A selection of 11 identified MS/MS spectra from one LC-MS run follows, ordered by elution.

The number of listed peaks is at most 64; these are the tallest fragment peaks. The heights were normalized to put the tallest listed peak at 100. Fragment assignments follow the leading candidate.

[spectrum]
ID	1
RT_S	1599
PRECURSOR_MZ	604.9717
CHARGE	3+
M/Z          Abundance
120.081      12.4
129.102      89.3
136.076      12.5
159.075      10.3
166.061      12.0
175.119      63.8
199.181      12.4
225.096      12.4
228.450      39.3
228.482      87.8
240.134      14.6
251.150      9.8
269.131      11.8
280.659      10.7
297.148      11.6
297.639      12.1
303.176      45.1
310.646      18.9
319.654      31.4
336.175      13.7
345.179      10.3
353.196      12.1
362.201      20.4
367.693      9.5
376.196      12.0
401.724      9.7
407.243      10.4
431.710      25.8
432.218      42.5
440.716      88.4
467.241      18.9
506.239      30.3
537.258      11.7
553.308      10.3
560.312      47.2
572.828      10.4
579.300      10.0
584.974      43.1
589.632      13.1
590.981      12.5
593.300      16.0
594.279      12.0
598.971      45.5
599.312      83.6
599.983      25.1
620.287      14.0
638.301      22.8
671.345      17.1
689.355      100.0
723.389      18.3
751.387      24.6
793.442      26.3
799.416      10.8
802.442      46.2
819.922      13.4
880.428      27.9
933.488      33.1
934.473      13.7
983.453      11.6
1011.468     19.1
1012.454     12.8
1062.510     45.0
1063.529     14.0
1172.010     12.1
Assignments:
175.119 → y1 +R
303.176 → y2 +Q
432.218 → y3 +E
560.312 → y4 +K
280.659 → y4^2+
689.355 → y5 +E
345.179 → y5^2+
802.442 → y6 +I
401.724 → y6^2+
933.488 → y7 +M
467.241 → y7^2+
1062.510 → y8 +E
537.258 → b4
269.131 → b4^2+
638.301 → b5 +T
319.654 → b5^2+
751.387 → b6 +I
376.196 → b6^2+
880.428 → b7 +E
440.716 → b7^2+
1011.468 → b8 +M
506.239 → b8^2+
671.345 → y5-H2O
336.175 → y5-H2O^2+
579.300 → y9-H2O^2+
620.287 → b5-H2O
310.646 → b5-H2O^2+
431.710 → b7-H2O^2+
723.389 → a6
598.971 → precursor-H2O^3+
Call: ENRHTIEMIEKEQR (prob. 99%)
Monoisotopic mass: 1811.8948 Da; Protein match: PHD finger protein 3 (PHF3, Q92576)

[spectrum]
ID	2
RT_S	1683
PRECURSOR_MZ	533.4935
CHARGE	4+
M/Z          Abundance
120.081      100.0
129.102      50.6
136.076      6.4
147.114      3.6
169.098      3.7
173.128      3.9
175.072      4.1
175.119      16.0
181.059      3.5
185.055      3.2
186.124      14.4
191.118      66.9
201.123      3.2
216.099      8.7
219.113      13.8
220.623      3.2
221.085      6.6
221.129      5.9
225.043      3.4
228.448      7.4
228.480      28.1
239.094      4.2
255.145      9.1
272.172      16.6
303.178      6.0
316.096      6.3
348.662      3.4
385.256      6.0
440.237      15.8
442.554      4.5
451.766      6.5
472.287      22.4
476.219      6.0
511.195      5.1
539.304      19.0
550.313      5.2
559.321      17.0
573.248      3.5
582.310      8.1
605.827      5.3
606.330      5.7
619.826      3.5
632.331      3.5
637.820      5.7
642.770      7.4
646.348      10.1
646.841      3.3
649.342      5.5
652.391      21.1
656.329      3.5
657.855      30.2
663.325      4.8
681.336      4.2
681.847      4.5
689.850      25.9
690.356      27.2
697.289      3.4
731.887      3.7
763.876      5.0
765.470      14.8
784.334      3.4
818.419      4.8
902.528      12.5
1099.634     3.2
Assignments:
175.119 → y1 +R
272.172 → y2 +P
385.256 → y3 +L
472.287 → y4 +S
559.321 → y5 +S
646.348 → y6 +S
186.124 → b2 +GK
348.662 → b6^2+
642.770 → b12^2+
255.145 → y2-NH3
573.248 → y11-NH3^2+
169.098 → b2-NH3
818.419 → b8-CH4SO
476.219 → b9-H2O^2+
Call: GKPM(+15.99)EHVSSPCDSNSSSLPR (prob. 90%)
Monoisotopic mass: 2129.9470 Da; Protein match: PWWP domain-containing DNA repair factor 3A (PWWP3A, Q2TAK8)
Likely interfering peptide: AFSQNM(+15.99)HLIVHQR, 3+, precursor 532.94. Ions: b2 219.113, y2 303.178, y3 440.237, y4 539.304, y5 652.391, y6 765.470, y7 902.528

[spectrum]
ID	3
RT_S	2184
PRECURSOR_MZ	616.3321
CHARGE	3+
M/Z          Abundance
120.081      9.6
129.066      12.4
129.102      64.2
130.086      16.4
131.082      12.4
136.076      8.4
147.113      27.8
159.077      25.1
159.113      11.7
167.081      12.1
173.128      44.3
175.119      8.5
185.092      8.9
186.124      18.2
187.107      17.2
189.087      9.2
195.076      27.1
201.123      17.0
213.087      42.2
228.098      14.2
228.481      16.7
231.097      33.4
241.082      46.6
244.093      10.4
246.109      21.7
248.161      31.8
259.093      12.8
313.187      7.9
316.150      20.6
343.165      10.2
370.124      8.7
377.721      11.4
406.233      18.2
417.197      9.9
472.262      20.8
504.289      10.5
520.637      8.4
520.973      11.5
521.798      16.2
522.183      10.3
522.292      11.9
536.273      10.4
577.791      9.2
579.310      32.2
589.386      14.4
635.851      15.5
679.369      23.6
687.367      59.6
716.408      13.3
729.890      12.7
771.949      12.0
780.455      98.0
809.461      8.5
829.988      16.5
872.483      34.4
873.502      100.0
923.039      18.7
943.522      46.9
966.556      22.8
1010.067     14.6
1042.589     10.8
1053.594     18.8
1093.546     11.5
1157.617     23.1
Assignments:
147.113 → y1 +K
248.161 → y2 +T
1093.546 → y10
504.289 → b4
377.721 → b6^2+ +IH
406.233 → b7^2+ +G
536.273 → b9^2+ +ME
129.102 → y1-H2O
130.086 → y1-NH3
417.197 → y4-NH3
577.791 → b10-H2O^2+
136.076 → Imm-Y
Call: RYLAIHGMETLKGETK (prob. 90%)
Monoisotopic mass: 1845.9771 Da; Protein match: Zinc finger protein 346 (ZNF346, Q9UL40)
Likely interfering peptide: EEETSIDVAGKPNEVTK, 3+, precursor 615.97. Ions: b2 259.093, y6 687.367, y8 872.483, y9 943.522, y10 1042.589, y11 1157.617

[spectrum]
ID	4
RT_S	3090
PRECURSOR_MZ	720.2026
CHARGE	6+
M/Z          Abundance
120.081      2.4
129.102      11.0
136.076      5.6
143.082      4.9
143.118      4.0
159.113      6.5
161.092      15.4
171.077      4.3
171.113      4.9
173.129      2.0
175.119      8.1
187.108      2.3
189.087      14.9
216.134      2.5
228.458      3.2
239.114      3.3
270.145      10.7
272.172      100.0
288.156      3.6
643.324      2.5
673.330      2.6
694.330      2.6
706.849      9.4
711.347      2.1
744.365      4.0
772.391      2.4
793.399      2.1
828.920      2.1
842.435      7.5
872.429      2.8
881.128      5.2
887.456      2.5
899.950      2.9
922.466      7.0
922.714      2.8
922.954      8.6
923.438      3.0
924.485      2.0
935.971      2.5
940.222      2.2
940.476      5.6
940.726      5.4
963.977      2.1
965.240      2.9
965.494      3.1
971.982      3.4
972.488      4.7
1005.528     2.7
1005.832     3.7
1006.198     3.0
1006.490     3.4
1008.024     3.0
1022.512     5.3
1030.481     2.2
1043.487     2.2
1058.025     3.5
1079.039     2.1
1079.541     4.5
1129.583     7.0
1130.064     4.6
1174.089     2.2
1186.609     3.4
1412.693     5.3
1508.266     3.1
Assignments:
175.119 → y1 +R
272.172 → y2 +P
842.435 → y14^2+
899.950 → y15^2+ +D
963.977 → y16^2+ +K
1058.025 → y18^2+ +TS
772.391 → y20^3+ +TV
924.485 → y24^3+
1129.583 → y30^3+
189.087 → b2 +TS
288.156 → b3 +V
793.399 → b8
1508.266 → b28^2+
1005.832 → b28^3+
1186.609 → y10-H2O
171.077 → b2-H2O
270.145 → b3-H2O
935.971 → b18-H2O^2+
161.092 → a2
143.082 → int AA
143.118 → int VA-CO
159.113 → int SV-CO
171.113 → int VA
187.108 → int SV
216.134 → int SK
239.114 → int HT
136.076 → Imm-Y
Call: TSVAASLYHTPSDSKEITLTVTSKDPERPPVHDQLQDPR (prob. 90%)
Monoisotopic mass: 4315.1721 Da; Protein match: Probable helicase senataxin (SETX, Q7Z333)

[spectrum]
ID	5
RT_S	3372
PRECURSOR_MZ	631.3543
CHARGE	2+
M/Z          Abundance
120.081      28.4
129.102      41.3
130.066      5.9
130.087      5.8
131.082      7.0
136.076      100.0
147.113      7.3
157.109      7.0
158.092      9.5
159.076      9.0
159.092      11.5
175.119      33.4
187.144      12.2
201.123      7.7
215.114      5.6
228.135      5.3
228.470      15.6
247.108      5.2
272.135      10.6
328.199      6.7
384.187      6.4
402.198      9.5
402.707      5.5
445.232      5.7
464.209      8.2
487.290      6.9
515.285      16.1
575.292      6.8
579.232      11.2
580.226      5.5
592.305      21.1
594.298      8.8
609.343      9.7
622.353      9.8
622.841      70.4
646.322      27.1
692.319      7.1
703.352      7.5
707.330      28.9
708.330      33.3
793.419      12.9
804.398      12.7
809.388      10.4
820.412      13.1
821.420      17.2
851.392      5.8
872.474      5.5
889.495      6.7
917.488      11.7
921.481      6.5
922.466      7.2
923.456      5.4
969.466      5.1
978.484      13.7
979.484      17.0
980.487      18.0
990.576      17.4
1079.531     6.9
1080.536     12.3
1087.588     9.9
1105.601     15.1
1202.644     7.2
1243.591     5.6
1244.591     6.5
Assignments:
175.119 → y1 +R
990.576 → y9
1105.601 → y10 +D
272.135 → b2 +RD
575.292 → b5 +GFV
703.352 → b6 +Q
804.398 → b7 +T
402.707 → b7^2+
917.488 → b8 +I
1087.588 → b10 +LG
157.109 → y1-H2O
158.092 → y1-NH3
215.114 → y2-NH3
328.199 → y3-NH3
889.495 → a8
622.353 → precursor-H2O^2+
622.841 → precursor-NH3^2+
120.081 → Imm-F
Call: RDGFVQTILGR (prob. 99%)
Monoisotopic mass: 1260.6939 Da; Protein match: DNA polymerase theta (POLQ, O75417)
Likely interfering peptide: KGTDIMYTGTLDCWRK, 3+, precursor 629.97. Ions: y1 147.113, b4 402.198, b5 515.285, y4 592.305, b6 646.322, y5 707.330, b7 809.388, y6 820.412, y8 978.484, y9 1079.531

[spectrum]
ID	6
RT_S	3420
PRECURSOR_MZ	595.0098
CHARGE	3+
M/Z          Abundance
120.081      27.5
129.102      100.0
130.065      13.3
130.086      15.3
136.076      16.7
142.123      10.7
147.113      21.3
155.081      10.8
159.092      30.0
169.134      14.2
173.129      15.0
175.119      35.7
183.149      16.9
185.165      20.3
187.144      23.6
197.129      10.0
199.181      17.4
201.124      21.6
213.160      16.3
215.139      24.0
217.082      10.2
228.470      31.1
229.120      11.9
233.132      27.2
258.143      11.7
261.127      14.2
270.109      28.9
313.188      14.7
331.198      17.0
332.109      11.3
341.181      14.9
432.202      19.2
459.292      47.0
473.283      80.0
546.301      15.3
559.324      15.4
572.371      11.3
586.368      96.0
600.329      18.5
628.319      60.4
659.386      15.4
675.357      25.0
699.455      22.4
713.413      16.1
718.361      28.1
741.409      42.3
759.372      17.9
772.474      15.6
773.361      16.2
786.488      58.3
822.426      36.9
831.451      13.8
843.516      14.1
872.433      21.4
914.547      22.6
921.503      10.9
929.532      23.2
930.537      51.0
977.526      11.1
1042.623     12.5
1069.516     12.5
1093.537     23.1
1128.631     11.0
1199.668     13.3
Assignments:
147.113 → y1 +K
459.292 → y4 +PSK
572.371 → y5 +L
929.532 → y8 +DEI
1042.623 → y9 +I
432.202 → b4
628.319 → b6 +PV
741.409 → b7 +I
129.102 → y1-H2O
130.086 → y1-NH3
600.329 → a6
713.413 → a7
Call: RCATPVIIDEILPSKK (prob. 90%)
Monoisotopic mass: 1782.0073 Da; Protein match: Targeting protein for Xklp2 (TPX2, Q9ULW0)

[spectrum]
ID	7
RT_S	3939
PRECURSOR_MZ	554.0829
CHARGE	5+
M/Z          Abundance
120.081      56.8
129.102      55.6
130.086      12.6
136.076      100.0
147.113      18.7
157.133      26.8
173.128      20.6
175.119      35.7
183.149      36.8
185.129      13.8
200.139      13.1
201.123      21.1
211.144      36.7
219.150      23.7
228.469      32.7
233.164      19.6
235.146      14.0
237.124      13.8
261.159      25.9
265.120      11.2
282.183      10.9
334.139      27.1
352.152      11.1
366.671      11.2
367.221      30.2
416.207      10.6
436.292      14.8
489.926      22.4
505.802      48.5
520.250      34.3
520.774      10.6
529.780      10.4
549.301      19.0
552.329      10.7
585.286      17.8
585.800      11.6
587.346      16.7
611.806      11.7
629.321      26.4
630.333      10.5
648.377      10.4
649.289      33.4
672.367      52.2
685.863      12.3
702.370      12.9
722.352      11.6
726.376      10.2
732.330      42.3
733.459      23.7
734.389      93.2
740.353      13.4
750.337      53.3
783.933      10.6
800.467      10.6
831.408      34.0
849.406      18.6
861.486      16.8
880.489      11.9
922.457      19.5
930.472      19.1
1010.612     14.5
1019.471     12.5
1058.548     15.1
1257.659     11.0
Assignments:
175.119 → y1 +R
587.346 → y4 +FHK
702.370 → y5 +D
831.408 → y6 +E
416.207 → y6^2+
930.472 → y7 +V
1058.548 → y8 +Q
529.780 → y8^2+
629.321 → y10^2+ +AQ
685.863 → y11^2+ +L
734.389 → y12^2+ +P
489.926 → y12^3+
783.933 → y13^2+ +V
520.250 → b4
649.289 → b5 +E
750.337 → b6 +T
849.406 → b7 +V
520.774 → y8-H2O^2+
585.286 → y9-NH3^2+
732.330 → b6-H2O
366.671 → b6-H2O^2+
1019.471 → b9-H2O
157.133 → int LA-CO
173.128 → int TV-CO
183.149 → int PL-CO
185.129 → int LA
201.123 → int TV
211.144 → int PL
237.124 → int TY-CO
265.120 → int TY
282.183 → int PLA
334.139 → int STY-H2O
352.152 → int STY
120.081 → Imm-F
136.076 → Imm-Y
Call: RTFDETVSTYVPLAQQVEDFHKR (prob. 99%)
Monoisotopic mass: 2765.3773 Da; Protein match: Targeting protein for Xklp2 (TPX2, Q9ULW0)

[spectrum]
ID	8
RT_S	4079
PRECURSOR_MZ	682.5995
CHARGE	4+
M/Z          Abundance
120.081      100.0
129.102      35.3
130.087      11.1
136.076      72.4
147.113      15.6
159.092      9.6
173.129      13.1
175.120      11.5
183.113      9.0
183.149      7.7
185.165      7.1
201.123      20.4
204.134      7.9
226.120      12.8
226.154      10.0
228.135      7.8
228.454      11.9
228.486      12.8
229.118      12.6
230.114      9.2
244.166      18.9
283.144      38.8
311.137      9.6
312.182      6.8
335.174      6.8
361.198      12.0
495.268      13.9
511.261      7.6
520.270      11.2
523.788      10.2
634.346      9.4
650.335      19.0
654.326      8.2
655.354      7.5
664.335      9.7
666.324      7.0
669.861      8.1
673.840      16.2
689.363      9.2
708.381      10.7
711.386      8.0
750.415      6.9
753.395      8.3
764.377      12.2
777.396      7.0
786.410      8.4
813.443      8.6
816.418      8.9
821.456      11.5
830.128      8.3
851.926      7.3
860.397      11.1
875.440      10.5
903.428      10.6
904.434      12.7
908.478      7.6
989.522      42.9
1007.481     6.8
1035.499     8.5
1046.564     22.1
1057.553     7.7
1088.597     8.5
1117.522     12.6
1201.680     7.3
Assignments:
147.113 → y1 +K
204.134 → y2 +G
335.174 → y3 +M
650.335 → y6 +PAF
764.377 → y7 +N
989.522 → y9 +PK
495.268 → y9^2+
1088.597 → y10 +V
1201.680 → y11 +L
311.137 → b2 +FY
860.397 → b7
1007.481 → b8 +F
129.102 → y1-H2O
130.087 → y1-NH3
875.440 → y8-NH3
283.144 → a2
226.154 → int PK
228.135 → int QV
655.354 → int PKNPAF
120.081 → Imm-F
136.076 → Imm-Y
Call: FYVAHNQFYEQVLVPKNPAFMGK (prob. 99%)
Monoisotopic mass: 2726.3679 Da; Protein match: Threonylcarbamoyladenosine tRNA methylthiotransferase (CDKAL1, Q5VV42)

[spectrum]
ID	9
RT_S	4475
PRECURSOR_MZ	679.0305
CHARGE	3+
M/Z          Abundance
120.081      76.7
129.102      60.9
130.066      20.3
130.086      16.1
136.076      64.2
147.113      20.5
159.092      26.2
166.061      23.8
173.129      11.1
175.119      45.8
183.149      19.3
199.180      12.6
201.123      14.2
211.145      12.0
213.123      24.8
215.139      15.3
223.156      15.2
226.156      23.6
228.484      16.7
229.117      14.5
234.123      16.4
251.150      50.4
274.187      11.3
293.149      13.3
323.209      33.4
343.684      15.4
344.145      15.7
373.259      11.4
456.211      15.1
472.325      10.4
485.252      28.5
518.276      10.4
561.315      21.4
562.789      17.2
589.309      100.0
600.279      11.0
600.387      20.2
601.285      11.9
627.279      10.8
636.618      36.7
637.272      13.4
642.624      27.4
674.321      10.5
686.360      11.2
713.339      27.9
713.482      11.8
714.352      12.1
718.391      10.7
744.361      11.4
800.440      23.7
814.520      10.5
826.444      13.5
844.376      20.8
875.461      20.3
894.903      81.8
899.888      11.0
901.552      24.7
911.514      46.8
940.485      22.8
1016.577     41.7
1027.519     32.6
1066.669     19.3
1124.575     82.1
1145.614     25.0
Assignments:
175.119 → y1 +R
485.252 → y3 +YF
600.279 → y4 +D
826.444 → y6 +IL
940.485 → y7 +N
1027.519 → y8 +S
1124.575 → y9 +P
562.789 → y9^2+
518.276 → b4
589.309 → b5 +A
686.360 → b6 +P
343.684 → b6^2+
911.514 → b8 +PK
561.315 → a5
323.209 → int PPK
120.081 → Imm-F
136.076 → Imm-Y
Call: DRVFAPPKPSNILDYFR (prob. 99%)
Monoisotopic mass: 2034.0687 Da; Protein match: ATPase family AAA domain-containing protein 5 (ATAD5, Q96QE3)

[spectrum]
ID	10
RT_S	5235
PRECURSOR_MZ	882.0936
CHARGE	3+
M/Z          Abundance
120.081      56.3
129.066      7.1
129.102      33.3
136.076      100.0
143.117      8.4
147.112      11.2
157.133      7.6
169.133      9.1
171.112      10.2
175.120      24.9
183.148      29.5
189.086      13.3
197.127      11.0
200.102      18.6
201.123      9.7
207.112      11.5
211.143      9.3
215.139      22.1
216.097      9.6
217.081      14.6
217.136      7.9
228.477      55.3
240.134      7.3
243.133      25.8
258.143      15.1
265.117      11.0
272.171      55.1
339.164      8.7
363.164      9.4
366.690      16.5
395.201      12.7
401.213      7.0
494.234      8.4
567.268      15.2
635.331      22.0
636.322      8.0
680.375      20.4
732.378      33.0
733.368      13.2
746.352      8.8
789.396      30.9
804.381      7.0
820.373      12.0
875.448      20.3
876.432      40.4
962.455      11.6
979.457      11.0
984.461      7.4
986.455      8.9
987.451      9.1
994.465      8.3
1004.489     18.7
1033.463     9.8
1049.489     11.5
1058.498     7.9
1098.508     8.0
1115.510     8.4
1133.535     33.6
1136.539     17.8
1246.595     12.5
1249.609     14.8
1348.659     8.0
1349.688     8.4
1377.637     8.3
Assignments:
147.112 → y1 +K
875.448 → y8
962.455 → y9 +S
1049.489 → y10 +S
1136.539 → y11 +S
1249.609 → y12 +L
1348.659 → y13 +V
979.457 → y18^2+
217.081 → b2 +SE
1004.489 → b11
1133.535 → b12 +E
129.102 → y1-H2O
986.455 → b11-H2O
1115.510 → b12-H2O
1377.637 → b14-H2O
189.086 → a2
876.432 → precursor-NH3^3+
136.076 → Imm-Y
987.451 → b11-H2O isotope
Call: SESGGLGVSMVEYVLSSSPGDSCLRK (prob. 90%)
Monoisotopic mass: 2643.2520 Da; Protein match: Pumilio homolog 1 (PUM1, Q14671)

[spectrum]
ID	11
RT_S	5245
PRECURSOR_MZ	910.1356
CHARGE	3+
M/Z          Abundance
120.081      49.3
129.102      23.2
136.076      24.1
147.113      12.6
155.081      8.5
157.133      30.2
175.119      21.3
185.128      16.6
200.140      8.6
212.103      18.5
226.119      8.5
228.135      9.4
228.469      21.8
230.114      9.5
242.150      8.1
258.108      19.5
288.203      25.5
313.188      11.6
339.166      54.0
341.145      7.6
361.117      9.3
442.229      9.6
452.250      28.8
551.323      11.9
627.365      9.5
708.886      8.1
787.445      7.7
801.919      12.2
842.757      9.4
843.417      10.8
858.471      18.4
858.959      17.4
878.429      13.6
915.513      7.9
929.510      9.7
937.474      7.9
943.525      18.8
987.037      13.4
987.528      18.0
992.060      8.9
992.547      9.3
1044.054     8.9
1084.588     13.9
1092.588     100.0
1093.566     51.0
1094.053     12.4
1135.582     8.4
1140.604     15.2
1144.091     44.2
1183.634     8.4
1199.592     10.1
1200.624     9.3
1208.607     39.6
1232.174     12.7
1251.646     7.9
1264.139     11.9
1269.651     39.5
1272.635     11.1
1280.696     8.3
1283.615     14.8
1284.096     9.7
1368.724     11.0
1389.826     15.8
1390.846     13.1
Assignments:
175.119 → y1 +R
627.365 → y5
708.886 → y12^2+
801.919 → y13^2+ +W
858.471 → y14^2+ +L
943.525 → y16^2+ +GI
987.037 → y17^2+ +S
1044.054 → y18^2+ +N
1092.588 → y19^2+ +P
1144.091 → y20^2+ +C
1208.607 → y21^2+ +E
1272.635 → y22^2+ +Q
185.128 → b2 +AL
313.188 → b3 +Q
442.229 → b4 +E
1135.582 → y20-NH3^2+
1199.592 → y21-H2O^2+
1264.139 → y22-NH3^2+
157.133 → a2
212.103 → int PN
226.119 → int PQ
230.114 → int QE-CO
242.150 → int LQ
258.108 → int QE
361.117 → int QEC
120.081 → Imm-F
Call: ALQECPNSGILWSEAIFLEARPQR (prob. 99%)
Monoisotopic mass: 2727.3803 Da; Protein match: Pre-mRNA-processing factor 6 (PRPF6, O94906)

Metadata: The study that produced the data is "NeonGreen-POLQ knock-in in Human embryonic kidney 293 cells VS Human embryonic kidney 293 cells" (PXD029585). Source organism: Homo sapiens. Digest: trypsin. Instrument and fragmentation method: Orbitrap Exploris 480, HCD.